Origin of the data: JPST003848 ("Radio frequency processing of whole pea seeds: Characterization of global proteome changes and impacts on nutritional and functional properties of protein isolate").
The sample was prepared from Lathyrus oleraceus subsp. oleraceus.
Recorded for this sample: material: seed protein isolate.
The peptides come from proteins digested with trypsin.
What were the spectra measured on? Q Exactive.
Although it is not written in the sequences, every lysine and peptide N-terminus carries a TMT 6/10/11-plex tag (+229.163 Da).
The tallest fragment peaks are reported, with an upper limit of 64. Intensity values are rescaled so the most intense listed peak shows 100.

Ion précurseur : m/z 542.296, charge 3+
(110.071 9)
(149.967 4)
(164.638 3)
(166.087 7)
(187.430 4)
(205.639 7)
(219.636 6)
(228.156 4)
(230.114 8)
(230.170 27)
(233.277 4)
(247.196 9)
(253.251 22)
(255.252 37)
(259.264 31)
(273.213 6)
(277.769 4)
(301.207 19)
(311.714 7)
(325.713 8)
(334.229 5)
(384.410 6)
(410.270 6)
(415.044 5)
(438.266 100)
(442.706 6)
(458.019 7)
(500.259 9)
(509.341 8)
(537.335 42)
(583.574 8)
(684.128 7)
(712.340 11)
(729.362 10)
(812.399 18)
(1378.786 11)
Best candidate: AHVIVM[Oxidation]GATNRPN
ID confidence: 99%
Could also be: none close
Modifications: oxidation on M6 | Calculated mass: 1623.8718 Da | Share of listed intensity explained: 59% | Backbone bonds with an ion: 7 of 12 | Observed mass: 1623.866 Da | Cleavage: one end was not made by the enzyme | Stretches of unproven order: V5-M6, G7-T9, N10-R11, P12-N13
What each peak is:
230.114: y2
500.259: y4
729.362: y7
301.207: b1
438.266: b2
219.636: b2++
537.335: b3
325.713: b4++
712.340: y7-NH3
812.399: y8-CH4SO
273.213: a1
410.270: a2
509.341: a3
110.071: imm H
230.170: intact tag